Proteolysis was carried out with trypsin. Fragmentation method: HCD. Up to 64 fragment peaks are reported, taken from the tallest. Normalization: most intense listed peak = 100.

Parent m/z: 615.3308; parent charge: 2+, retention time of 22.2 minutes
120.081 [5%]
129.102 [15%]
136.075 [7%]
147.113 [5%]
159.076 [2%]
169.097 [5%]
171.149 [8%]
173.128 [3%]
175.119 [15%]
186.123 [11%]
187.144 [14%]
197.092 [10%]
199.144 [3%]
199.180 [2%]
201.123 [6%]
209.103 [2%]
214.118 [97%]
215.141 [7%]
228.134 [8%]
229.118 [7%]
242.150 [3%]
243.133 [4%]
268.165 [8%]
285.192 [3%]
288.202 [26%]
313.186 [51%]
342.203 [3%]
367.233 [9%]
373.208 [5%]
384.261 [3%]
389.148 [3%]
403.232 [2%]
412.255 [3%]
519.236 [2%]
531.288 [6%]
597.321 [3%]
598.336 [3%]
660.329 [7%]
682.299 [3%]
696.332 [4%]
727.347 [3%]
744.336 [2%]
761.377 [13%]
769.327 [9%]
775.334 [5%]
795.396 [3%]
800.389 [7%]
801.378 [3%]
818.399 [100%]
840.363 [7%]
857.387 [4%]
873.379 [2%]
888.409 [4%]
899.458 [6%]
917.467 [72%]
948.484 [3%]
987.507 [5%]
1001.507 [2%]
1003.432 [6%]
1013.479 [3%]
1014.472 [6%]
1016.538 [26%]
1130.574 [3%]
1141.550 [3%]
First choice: VNVVGTEQDIR - 99%
Elemental formula: C51H88N16O19 | Calculated mass: 1228.6412 Da | Error: +4.8 ppm | Bond coverage: 10 of 10 | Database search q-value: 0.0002 | Observed mass: 1228.647 Da
Labelled peaks:
818.399  y7
214.118  b2
917.467  y8
313.186  b3
288.202  y2
1016.538  y9
175.119  y1
761.377  y6
186.123  a2
197.092  b2-NH3
171.149  VV-CO internal
229.118  DI internal
800.389  y7-H2O
660.329  y5
531.288  y4
899.458  y8-H2O
201.123  DI-CO internal
801.378  y7-NH3
199.144  VV internal
285.192  a3
384.261  a4
1130.574  y10
412.255  b4
159.076  GT internal
403.232  y3